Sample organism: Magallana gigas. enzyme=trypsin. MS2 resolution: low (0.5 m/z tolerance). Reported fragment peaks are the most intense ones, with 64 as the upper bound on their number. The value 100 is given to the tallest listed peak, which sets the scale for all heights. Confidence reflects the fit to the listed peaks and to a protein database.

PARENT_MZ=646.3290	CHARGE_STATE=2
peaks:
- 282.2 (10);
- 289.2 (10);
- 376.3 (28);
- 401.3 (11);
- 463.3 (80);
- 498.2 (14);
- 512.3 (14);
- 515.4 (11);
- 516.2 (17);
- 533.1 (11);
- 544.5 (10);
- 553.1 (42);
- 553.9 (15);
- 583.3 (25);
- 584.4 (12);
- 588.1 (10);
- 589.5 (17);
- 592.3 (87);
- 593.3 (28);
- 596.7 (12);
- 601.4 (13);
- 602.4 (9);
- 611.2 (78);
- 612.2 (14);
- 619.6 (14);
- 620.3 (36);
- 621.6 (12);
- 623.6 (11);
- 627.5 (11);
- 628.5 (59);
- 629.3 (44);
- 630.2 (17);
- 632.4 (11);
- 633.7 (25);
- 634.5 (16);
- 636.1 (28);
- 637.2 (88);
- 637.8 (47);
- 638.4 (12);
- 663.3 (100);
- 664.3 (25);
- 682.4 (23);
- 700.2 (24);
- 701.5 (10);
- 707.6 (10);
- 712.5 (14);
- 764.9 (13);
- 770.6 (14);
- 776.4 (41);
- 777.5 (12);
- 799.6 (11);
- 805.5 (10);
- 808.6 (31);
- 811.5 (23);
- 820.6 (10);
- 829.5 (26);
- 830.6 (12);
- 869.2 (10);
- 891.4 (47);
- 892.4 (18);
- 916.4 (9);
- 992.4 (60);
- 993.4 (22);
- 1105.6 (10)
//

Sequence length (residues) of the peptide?
Number of residues: 12.

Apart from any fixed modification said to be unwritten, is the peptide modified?
No modifications to list.

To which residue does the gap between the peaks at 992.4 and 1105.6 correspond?
The two peaks differ by 113.2; this matches leucine or isoleucine (L/I), residue mass 113.1.

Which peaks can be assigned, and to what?
289.2: y2 +NR | 376.3: y3 +S | 463.3: y4 +S | 592.3: y5 +E | 663.3: y6 +A | 776.4: y7 +L | 891.4: y8 +D | 992.4: y9 +T | 1105.6: y10 +I | 553.1: y10++ | 401.3: b4 | 516.2: b5 +D | 829.5: b8 +LAE | 916.4: b9 +S | 282.2: b3-H2O | 498.2: b5-H2O | 682.4: b7-H2O | 811.5: b8-H2O | 637.2: p-H2O++ | 593.3: y5 iso1 | 664.3: y6 iso1 | 777.5: y7 iso1 | 830.6: b8 iso1 | 892.4: y8 iso1 | 993.4: y9 iso1

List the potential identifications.
VSITDLAESSNR, probability 99%

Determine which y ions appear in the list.
y2, y3, y4, y5, y6, y7, y8, y9 and y10.